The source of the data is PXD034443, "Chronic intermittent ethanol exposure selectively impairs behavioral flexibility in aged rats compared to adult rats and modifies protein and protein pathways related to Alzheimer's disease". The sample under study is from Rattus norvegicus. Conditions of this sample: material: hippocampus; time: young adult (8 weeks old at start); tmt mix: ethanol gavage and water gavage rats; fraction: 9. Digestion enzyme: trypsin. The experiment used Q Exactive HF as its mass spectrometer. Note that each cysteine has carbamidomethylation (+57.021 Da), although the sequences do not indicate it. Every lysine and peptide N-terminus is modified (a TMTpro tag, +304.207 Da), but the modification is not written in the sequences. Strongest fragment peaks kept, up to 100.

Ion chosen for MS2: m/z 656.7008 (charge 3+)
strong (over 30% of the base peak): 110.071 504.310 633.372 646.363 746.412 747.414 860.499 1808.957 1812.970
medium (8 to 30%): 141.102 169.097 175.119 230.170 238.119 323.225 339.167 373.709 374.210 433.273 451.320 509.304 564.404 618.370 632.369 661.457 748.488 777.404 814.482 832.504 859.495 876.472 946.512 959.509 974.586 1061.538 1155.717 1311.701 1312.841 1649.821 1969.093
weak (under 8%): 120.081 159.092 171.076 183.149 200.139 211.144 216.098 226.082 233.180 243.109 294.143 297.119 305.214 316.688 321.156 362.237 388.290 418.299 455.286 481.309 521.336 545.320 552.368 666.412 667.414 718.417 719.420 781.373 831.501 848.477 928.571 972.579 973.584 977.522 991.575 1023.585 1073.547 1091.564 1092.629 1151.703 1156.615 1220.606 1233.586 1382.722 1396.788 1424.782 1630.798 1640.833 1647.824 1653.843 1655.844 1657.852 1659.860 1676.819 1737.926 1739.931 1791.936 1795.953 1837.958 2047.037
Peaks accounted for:
m/z 451.320: y1
m/z 564.404: y2
m/z 661.457: y3
m/z 748.488: y4
m/z 991.575: y6
m/z 1092.629: y7
m/z 362.237: b1
m/z 509.304: b2
m/z 646.363: b3
m/z 777.404: b4
m/z 876.472: b5
m/z 977.522: b6
m/z 1091.564: b7
m/z 1220.606: b8
m/z 860.499: y5-NH3
m/z 959.509: b6-H2O
m/z 1073.547: b7-H2O
m/z 481.309: a2
m/z 618.370: a3
m/z 848.477: a5
m/z 110.071: H immonium
m/z 120.081: F immonium
m/z 305.214: whole tag
Sequence: GFHMVTNESPLK
Probability: 0.99
Other contenders: none found
Precursor error: +0.5 ppm
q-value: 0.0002
Measured neutral mass: 1967.081 Da